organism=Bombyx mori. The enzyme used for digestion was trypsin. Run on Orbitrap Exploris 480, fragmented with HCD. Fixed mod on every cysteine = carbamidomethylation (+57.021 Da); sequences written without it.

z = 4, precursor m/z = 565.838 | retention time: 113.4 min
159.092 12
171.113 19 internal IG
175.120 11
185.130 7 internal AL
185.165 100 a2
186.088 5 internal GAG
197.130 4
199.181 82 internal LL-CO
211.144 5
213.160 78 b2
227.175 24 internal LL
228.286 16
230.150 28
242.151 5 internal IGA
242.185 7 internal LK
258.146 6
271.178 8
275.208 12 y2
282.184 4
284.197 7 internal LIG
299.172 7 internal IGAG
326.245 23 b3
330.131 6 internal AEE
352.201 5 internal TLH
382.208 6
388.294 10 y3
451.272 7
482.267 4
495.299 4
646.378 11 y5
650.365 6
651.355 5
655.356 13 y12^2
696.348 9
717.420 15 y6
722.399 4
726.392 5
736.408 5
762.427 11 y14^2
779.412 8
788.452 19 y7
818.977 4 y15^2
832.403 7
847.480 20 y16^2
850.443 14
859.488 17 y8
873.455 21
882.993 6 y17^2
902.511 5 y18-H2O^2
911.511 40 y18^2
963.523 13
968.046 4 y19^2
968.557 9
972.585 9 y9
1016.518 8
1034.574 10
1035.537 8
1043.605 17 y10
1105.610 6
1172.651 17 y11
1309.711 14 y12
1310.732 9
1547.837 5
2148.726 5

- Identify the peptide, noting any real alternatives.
  VLLIGAGITLHEALAAAEELKK
Probability correct: 99%

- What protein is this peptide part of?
  transketolase (692848, Q2F645), residues 503 to 524.

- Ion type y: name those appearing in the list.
  y2, y3, y5, y6, y7, y8, y9, y10, y11, y12, y14, y15, y16, y17, y18 and y19.

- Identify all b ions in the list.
  b2 and b3.